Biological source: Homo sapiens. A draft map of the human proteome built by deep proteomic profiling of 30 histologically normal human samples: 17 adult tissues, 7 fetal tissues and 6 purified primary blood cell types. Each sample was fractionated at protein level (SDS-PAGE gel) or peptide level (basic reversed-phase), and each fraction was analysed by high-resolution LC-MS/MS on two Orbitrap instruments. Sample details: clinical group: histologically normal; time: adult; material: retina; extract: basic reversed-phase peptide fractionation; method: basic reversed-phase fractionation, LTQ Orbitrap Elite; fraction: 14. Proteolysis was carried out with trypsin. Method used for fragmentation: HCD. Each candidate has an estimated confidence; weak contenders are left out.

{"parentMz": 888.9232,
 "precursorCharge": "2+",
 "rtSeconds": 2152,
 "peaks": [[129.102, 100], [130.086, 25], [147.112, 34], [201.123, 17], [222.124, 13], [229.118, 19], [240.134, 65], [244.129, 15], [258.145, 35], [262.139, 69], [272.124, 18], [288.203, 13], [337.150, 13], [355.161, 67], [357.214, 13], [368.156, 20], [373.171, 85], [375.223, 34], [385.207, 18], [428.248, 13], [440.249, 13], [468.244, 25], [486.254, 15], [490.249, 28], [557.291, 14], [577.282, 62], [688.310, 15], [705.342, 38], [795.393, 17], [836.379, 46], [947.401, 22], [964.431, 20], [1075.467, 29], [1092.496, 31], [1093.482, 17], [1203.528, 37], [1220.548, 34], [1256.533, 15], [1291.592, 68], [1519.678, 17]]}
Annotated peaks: 129.10 = y(1)-H2O | 130.09 = y(1)-NH3 | 147.11 = y(1) | 201.12 = internal-DL-CO | 229.12 = internal-DL | 240.13 = b(2)-H2O | 244.13 = y(2)-H2O | 258.15 = b(2) | 262.14 = y(2) | 355.16 = b(3)-H2O | 357.21 = y(3)-H2O | 373.17 = b(3) | 375.22 = y(3) | 428.25 = internal-KDLA | 468.24 = b(4)-H2O | 486.25 = b(4) | 490.25 = y(4) | 557.29 = b(5) | 577.28 = y(5) | 688.31 = y(6)-NH3 | 705.34 = y(6) | 795.39 = b(7)-H2O | 836.38 = y(7) | 964.43 = y(8) | 1075.47 = y(9)-NH3 | 1092.50 = y(9) | 1203.53 = y(10)-NH3 | 1220.55 = y(10) | 1291.59 = y(11)
Best hit: EKDLAQQQMQSDLDK [secure]
Mass error: -2.3 ppm
Bonds covered: 13 of 14
From protein: Rootletin (CROCC, Q5TZA2)
Protein's organism: Homo sapiens
Observed mass: 1775.832 Da
Residues whose order the peaks leave open: E1-K2